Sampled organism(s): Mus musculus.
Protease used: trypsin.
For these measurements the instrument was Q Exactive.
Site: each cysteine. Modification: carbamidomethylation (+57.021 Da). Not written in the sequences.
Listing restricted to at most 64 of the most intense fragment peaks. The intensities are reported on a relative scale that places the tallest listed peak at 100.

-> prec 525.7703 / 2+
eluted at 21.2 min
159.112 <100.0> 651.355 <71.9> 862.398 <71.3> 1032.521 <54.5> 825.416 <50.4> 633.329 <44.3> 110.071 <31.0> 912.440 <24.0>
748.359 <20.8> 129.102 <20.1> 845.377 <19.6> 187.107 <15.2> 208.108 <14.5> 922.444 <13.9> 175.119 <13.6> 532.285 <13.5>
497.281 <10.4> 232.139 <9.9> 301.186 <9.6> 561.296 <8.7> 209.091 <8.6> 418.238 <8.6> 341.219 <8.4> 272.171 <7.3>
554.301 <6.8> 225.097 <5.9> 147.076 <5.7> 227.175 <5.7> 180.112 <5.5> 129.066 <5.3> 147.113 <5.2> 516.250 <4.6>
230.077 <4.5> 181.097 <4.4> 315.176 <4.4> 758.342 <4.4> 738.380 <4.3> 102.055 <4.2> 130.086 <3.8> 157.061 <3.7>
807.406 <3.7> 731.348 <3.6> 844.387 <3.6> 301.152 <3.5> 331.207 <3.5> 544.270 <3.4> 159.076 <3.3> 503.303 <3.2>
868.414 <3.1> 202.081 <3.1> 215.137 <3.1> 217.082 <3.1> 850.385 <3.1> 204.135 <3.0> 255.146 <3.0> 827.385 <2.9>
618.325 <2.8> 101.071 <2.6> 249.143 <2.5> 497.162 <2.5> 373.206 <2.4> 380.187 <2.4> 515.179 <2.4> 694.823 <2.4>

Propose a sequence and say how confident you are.
1) QPSSPGPQPR: near certain

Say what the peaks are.
101.071  a1
175.119  y1
208.108  b2-H2O
209.091  b2-NH3
255.146  y2-NH3
272.171  y2
497.281  y4
554.301  y5
651.355  y6
738.380  y7
807.406  y8-H2O
825.416  y8

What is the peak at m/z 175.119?
The peak at m/z 175.119 belongs to y1, i.e. the last residue (R), charge 1+.

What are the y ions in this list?
y1, y2, y4, y5, y6, y7 and y8.

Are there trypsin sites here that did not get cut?
None were missed.

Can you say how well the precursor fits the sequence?
Error in ppm: +0.6 (calculated m/z 525.7700).